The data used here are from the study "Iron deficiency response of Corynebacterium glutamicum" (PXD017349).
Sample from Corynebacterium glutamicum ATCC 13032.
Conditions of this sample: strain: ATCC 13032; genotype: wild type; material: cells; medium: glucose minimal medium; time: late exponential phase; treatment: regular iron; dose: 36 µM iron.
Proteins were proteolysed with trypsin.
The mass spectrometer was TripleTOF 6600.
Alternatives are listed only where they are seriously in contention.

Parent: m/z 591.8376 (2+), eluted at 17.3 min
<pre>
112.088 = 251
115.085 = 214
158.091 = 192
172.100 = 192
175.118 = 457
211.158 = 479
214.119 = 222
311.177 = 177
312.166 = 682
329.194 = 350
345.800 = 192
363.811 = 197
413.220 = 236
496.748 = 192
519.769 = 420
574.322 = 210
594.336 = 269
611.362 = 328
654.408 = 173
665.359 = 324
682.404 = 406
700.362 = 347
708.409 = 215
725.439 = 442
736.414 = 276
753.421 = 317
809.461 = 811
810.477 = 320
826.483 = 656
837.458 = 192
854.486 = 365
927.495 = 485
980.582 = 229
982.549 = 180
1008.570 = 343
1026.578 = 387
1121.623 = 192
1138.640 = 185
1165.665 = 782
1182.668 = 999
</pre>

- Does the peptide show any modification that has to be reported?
  No modifications to list.

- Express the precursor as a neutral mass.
  Applying (m/z − 1.00728) × 2 yields 1181.661 Da.

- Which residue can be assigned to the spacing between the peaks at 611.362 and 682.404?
  The match is alanine (A): gap 71.042, residue mass 71.037.

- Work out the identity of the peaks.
  1182.668: precursor
312.166: y3-NH3
927.495: y11
175.118: y1
682.404: b8
1026.578: y12
854.486: b10
329.194: y3
700.362: y8
1008.570: b12
611.362: b7
736.414: b9-NH3
594.336: b7-NH3
112.088: immonium R-NH3
413.220: y4-NH3
214.119: int VGG
158.091: y1-NH3
837.458: b10-NH3
654.408: a8

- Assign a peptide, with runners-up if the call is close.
  RVGGIGAAATPGR (0.99)

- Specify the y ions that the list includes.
  y1, y3, y8, y11 and y12.

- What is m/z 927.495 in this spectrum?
  The ion y11 gives the peak at m/z 927.495; it corresponds to the last 11 residues (GGIGAAATPGR), charge 1+.

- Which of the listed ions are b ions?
  b7, b8, b10 and b12.

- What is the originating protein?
  Large ribosomal subunit protein uL3 (rplC, Q8NT09), residues 147 to 159.